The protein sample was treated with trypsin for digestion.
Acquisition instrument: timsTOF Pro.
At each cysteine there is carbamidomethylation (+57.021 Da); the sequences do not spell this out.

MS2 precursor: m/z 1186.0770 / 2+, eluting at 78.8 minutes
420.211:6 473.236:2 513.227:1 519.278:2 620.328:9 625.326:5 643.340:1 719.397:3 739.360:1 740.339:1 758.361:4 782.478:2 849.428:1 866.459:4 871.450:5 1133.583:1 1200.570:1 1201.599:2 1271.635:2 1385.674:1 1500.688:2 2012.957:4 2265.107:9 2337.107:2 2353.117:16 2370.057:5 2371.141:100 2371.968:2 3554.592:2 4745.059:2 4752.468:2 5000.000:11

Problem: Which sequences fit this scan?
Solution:
#1 SGTINGLDIDNAGNYFVTVSADK, probability 0.99

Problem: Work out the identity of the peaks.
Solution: 420.211: y4, 473.236: b5, 513.227: b6-NH3, 519.278: y5, 620.328: y6, 625.326: b7-H2O, 643.340: b7, 719.397: y7, 758.361: b8, 849.428: y8-NH3, 866.459: y8, 871.450: b9, 1200.570: y11, 1271.635: y12, 1385.674: y13, 1500.688: y14, 2012.957: y19, 2371.141: parent

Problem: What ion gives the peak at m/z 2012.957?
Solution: m/z 2012.957 is y19: the last 19 residues (NGLDIDNAGNYFVTVSADK), charge 1+.